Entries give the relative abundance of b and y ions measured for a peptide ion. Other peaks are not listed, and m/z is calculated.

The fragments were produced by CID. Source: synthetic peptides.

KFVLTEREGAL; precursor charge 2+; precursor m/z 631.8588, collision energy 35
203.139 1 y2
260.160 1 y3
273.156 1 y5^2
276.171 1 b2
295.189 1 b5^2
375.239 1 b3
388.201 1 y7^2
389.203 1 y4
444.743 1 y8^2
488.323 1 b4
494.277 3 y9^2
502.282 3 b8^2
545.304 1 y5
566.311 100 b10^2
567.811 20 y10^2
589.371 1 b5
674.347 1 y6
718.413 1 b6
775.394 1 y7
874.515 5 b7
888.479 1 y8
987.547 4 y9
1003.557 6 b8
1060.579 1 b9
1131.616 1 b10
1134.615 18 y10

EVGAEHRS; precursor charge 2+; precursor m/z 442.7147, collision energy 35
229.118 11 b2
262.151 14 y2
264.630 3 y4^2
286.140 3 b3
300.148 11 y5^2
312.143 4 b6^2
328.659 100 y6^2
357.177 5 b4
378.193 40 y7^2
390.193 26 b7^2
399.210 60 y3
486.219 5 b5
528.253 43 y4
599.290 10 y5
623.278 6 b6
656.311 96 y6
755.379 1 y7
779.379 1 b7

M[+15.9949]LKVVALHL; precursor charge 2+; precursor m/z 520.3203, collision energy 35
227.145 1 y4^2
261.127 5 b2
269.161 21 y2
294.183 1 b5^2
326.213 1 y6^2
329.701 1 b6^2
382.245 4 y3
386.243 1 b7^2
389.222 4 b3
390.261 5 y7^2
446.803 3 y8^2
453.282 8 y4
454.773 100 b8^2
488.290 53 b4
552.350 11 y5
587.359 5 b5
651.419 17 y6
658.396 6 b6
771.480 56 b7
779.514 11 y7
892.598 1 y8
908.539 1 b8

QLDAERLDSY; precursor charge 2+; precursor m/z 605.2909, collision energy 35
182.081 27 y1
242.150 18 b2
269.113 85 y2
327.166 1 y5^2
357.177 7 b3
357.182 7 b6^2
384.140 19 y3
391.688 1 y6^2
413.725 1 b7^2
427.206 4 y7^2
428.214 6 b4
471.238 7 b8^2
484.720 13 y8^2
497.224 23 y4
514.754 61 b9^2
541.262 8 y9^2
557.257 8 b5
653.325 78 y5
713.358 9 b6
782.368 52 y6
826.442 18 b7
853.405 38 y7
941.469 37 b8
968.432 100 y8
1028.501 8 b9
1081.516 4 y9